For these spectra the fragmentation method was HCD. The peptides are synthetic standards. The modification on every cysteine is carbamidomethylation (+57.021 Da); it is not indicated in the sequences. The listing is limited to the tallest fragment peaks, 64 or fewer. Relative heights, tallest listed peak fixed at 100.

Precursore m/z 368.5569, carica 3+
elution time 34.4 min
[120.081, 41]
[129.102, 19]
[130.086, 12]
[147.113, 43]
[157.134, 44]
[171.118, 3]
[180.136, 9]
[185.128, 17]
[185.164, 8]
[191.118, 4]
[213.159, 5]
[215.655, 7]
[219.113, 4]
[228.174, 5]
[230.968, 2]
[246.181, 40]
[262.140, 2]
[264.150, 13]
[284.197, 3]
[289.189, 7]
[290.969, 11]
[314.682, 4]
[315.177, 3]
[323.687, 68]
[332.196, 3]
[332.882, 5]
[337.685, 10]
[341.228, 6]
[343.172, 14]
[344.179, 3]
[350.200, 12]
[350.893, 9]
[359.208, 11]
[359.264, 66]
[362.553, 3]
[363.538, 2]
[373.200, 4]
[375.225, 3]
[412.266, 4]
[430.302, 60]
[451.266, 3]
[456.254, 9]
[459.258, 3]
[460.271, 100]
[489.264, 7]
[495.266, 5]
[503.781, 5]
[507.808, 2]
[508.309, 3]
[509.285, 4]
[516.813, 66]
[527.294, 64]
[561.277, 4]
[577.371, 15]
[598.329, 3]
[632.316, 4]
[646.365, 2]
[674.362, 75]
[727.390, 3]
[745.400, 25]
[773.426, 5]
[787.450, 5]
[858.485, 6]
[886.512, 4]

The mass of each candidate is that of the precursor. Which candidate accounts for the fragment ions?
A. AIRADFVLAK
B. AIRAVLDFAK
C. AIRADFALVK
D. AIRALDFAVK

C, that is, AIRADFALVK. Matched b and y ions per candidate: 17 for A, 8 for B, 21 for C and 10 for D.

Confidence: secure
Peak assignments: 120.081 is Imm-F | 129.102 is y1-H2O | 130.086 is y1-NH3 | 147.113 is y1 | 157.134 is a2 | 171.118 is b3 2+ | 180.136 is y3 2+ | 185.128 is b2 | 185.164 is int(LV-CO) | 191.118 is int(FA-CO) | 213.159 is int(LV) | 215.655 is y4 2+ | 219.113 is int(FA) | 246.181 is y2 | 264.150 is b5 2+ | 284.197 is int(ALV) | 289.189 is y5 2+ | 332.196 is int(FAL) | 337.685 is b6 2+ | 341.228 is b3 | 343.172 is int(RAD) | 359.264 is y3 | 362.553 is precursor-H2O 3+ | 373.200 is b7 2+ | 412.266 is b4 | 430.302 is y4 | 451.266 is y8-H2O 2+ | 456.254 is int(IRAD) | 460.271 is y8 2+ | 507.808 is y9-H2O 2+ | 509.285 is b5-H2O | 516.813 is y9 2+ | 527.294 is b5 | 577.371 is y5 | 646.365 is a6 | 674.362 is b6 | 727.390 is b7-H2O | 745.400 is b7 | 858.485 is b8